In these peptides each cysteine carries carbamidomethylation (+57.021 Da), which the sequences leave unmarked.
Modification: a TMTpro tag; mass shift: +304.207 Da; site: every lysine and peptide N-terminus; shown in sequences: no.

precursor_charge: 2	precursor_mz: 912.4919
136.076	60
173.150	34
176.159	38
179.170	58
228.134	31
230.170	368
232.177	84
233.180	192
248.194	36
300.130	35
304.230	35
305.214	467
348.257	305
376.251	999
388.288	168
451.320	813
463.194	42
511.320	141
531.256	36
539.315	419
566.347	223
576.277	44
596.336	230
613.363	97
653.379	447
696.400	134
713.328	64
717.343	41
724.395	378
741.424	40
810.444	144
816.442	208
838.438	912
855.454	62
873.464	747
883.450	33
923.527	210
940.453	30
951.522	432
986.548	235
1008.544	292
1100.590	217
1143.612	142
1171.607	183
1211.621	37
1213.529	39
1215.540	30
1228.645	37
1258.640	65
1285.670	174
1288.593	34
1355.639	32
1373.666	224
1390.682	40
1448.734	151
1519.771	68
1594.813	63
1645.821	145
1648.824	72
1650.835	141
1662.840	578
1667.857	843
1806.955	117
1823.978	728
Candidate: AYGQNIGYSDK (confidence 99%)
Modified residues: only the fixed ones; Elemental formula: C69[13C]14H128N16[15N]4O25; Precursor mass error: -1.0 ppm; Matched intensity: 73%; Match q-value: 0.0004; Source protein: Sodium/potassium-transporting ATPase subunit beta (ATP1B1, A0A9F3W1V6); Residues: 278-288; Observed mass: 1822.969 Da; Residues the ladder does not order: none
Matched peaks:
Imm-Y: 136.076
internal NI: 228.134
internal GQN: 300.130
intact tag: 305.214
a1+: 348.257
b1+: 376.251
y1+: 451.320
internal YGQN: 463.194
a2+: 511.320
b2+: 539.315
y2+: 566.347
b3+: 596.336
y3+: 653.379
a4+: 696.400
b4+: 724.395
a5+: 810.444
y4+: 816.442
b5+: 838.438
y5-H2O+: 855.454
y5+: 873.464
a6+: 923.527
b6+: 951.522
y6+: 986.548
b7+: 1008.544
y7+: 1100.590
a8+: 1143.612
b8+: 1171.607
y8-NH3+: 1211.621
y8+: 1228.645
b9+: 1258.640
y9+: 1285.670
b10+: 1373.666
y10+: 1448.734
prec+: 1823.978

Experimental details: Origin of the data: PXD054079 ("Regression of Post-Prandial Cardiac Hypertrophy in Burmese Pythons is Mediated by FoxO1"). Sampled organism(s): Python bivittatus. Sample conditions: material: heart ventricle tissue; mixed: pooled feeding timepoints (TMT multiplex). Protein digestion was performed with trypsin. The peptides were measured on Q Exactive HF-X. Multiply charged fragments may be listed at their singly charged m/z, since the data were charge-deconvoluted.